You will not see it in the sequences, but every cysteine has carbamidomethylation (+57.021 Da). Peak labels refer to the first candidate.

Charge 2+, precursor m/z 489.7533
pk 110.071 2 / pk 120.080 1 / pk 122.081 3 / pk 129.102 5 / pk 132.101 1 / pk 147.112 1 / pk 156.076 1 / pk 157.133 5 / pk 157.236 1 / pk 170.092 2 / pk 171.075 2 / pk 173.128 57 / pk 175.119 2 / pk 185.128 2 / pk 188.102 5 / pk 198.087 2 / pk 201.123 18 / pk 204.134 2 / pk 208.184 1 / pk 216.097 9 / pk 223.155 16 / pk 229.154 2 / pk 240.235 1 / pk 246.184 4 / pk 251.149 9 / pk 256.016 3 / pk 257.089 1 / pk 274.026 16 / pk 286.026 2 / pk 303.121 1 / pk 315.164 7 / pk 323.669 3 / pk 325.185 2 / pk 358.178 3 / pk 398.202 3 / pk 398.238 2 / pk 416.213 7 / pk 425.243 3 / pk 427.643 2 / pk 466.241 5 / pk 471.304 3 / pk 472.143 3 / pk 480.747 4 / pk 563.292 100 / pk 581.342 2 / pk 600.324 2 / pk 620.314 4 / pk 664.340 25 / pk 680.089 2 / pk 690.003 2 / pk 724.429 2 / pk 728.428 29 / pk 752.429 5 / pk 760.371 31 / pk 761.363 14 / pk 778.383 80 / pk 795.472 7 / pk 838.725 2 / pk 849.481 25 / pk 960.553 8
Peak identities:
| m/z | ion |
|---|---|
| 175.119 | y1 |
| 466.241 | y4 |
| 563.292 | y5 |
| 664.340 | y6 |
| 778.383 | y7 |
| 201.123 | b2 |
| 315.164 | b3 |
| 416.213 | b4 |
| 323.669 | y6-H2O++ |
| 760.371 | y7-H2O |
| 761.363 | y7-NH3 |
| 398.202 | b4-H2O |
| 173.128 | a2 |
| 480.747 | prec-H2O++ |
| 188.102 | NT-CO internal |
| 198.087 | NT-H2O internal |
| 216.097 | NT internal |
| 120.080 | immonium F |
Leading candidate: SLNTPGSFR
Est. probability: 0.99
Formula: C42H67N13O14; Precursor error: -1.0 ppm; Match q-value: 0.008; Protein match: Nuclear distribution protein nudE homolog 1 (NDE1, Q9NXR1); Order not fixed by the main ion series: S1-L2, G6-F8

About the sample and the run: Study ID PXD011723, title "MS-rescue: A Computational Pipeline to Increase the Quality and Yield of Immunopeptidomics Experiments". Derived from Homo sapiens. Sample details: strain: Jurkat; material: cells; health: T-cell acute lymphoblastic leukemia; treatment: lysis with sodium deoxycholate; dose: 0.25% (w/v); extract: HLA class I immunoprecipitation (W6/32); fraction: pooled even fractions. Was there a digestion step? No, the peptides were measured without protease treatment. The experiment used Orbitrap Fusion Lumos as its mass spectrometer.